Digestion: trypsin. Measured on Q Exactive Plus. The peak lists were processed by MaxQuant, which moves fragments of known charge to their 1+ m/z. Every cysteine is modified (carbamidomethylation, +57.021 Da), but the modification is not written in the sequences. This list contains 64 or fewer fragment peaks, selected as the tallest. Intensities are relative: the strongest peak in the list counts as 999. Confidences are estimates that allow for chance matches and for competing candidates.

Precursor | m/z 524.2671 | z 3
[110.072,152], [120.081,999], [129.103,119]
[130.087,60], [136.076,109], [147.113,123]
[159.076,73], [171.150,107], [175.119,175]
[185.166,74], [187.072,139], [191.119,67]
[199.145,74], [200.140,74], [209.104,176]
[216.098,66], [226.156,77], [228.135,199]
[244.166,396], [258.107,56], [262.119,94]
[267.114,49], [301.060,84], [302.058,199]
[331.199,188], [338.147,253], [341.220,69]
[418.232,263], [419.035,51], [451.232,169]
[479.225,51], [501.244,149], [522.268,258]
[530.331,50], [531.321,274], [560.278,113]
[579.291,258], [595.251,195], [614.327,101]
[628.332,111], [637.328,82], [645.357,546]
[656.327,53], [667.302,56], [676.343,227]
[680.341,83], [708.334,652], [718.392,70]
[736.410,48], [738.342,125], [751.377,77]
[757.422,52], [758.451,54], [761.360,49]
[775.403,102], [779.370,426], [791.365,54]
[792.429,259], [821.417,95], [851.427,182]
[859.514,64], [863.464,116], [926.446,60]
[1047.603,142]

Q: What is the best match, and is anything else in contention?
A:
1. AHELAGEAFNLSSPK (0.99)

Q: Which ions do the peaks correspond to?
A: 147.113: y1 +K; 244.166: y2 +P; 331.199: y3 +S; 418.232: y4 +S; 531.321: y5 +L; 645.357: y6 +N; 792.429: y7 +F; 863.464: y8 +A; 209.104: b2 +AH; 338.147: b3 +E; 451.232: b4 +L; 522.268: b5 +A; 579.291: b6 +G; 708.334: b7 +E; 779.370: b8 +A; 926.446: b9 +F; 129.103: y1-H2O; 130.087: y1-NH3; 226.156: y2-H2O; 628.332: y6-NH3; 775.403: y7-NH3; 761.360: b8-H2O; 680.341: a7; 751.377: a8; 159.076: internal GE-CO; 187.072: internal GE; 200.140: internal NL-CO; 228.135: internal NL; 258.107: internal AGE; 262.119: internal FN; 110.072: H immonium; 120.081: F immonium

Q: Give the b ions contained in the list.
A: b2, b3, b4, b5, b6, b7, b8 and b9.

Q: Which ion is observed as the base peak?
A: It is F immonium at m/z 120.081: the immonium ion of phenylalanine.